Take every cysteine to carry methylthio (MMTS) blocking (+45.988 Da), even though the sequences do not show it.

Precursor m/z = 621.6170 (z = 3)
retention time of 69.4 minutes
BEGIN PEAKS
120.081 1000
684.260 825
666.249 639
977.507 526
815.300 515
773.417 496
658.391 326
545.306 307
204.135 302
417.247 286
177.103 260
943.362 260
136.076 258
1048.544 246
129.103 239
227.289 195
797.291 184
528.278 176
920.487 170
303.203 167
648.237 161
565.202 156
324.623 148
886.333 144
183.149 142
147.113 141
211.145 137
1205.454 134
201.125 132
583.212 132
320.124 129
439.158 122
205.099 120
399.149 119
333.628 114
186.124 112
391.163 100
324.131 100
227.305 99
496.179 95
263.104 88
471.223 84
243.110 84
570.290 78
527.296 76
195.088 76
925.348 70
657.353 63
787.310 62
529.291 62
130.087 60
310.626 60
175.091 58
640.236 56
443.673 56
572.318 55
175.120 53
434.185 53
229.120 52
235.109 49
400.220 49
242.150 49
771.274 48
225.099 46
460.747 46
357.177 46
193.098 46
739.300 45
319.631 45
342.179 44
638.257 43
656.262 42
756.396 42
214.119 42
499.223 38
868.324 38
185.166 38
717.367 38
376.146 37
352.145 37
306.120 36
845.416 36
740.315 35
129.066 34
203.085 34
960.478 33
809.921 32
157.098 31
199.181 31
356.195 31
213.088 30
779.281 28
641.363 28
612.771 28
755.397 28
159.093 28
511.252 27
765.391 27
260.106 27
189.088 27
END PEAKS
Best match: HGEN[+0.9840]GSTMAGFDIQNVGK
Certainty: very strong
Other possibilities: none close
Elemental formula: C77H119N23O29S
Mass error: +1.4 ppm
Matched intensity: 80%
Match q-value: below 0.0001
Observed mass: 1861.829 Da
Annotation: y1 at 147.113, y2 at 204.135, y3 at 303.203, y4 at 417.247, y5 at 545.306, y6 at 658.391, y7 at 773.417, y8 at 920.487, y8++ at 460.747, y9 at 977.507, y10 at 1048.544, b2 at 195.088, b3 at 324.131, b4 at 439.158, b5 at 496.179, b6 at 583.212, b7 at 684.260, b8 at 815.300, b9 at 886.333, b9++ at 443.673, b10 at 943.362, b12 at 1205.454, y1-H2O at 129.103, y1-NH3 at 130.087, y2-H2O at 186.124, y4-NH3 at 400.220, y5-NH3 at 528.278, y6-NH3 at 641.363, y7-NH3 at 756.396, y9-NH3 at 960.478, b3-H2O at 306.120, b6-H2O at 565.202, b7-H2O at 666.249, b7-H2O++ at 333.628, b8-H2O at 797.291, b8-H2O++ at 399.149, b9-H2O at 868.324, b10-H2O at 925.348, a7 at 656.262, a8 at 787.310, internal-AG at 129.066, internal-VG at 157.098, internal-MA-CO at 175.091, internal-GF-CO at 177.103, internal-ST at 189.088, internal-DI-CO at 201.125, internal-MA at 203.085, internal-GF at 205.099, internal-NV at 214.119, internal-DI at 229.120, internal-FD-CO at 235.109, internal-IQ at 242.150, internal-QN at 243.110, internal-MAG at 260.106, internal-FD at 263.104, internal-GFD at 320.124, internal-QNV at 342.179, internal-IQN at 356.195, internal-DIQ at 357.177, internal-STMA at 391.163, internal-DIQN at 471.223, immonium F at 120.081

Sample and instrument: The specimen is from Arabidopsis thaliana. Conditions of this sample: strain: Col-0; material: seedlings, 7-day-old; extract: streptavidin pull-down of biotinylated proteins, on-bead trypsin digest. For digestion, trypsin was used. MS/MS on Orbitrap Exploris 480, fragmentation by HCD.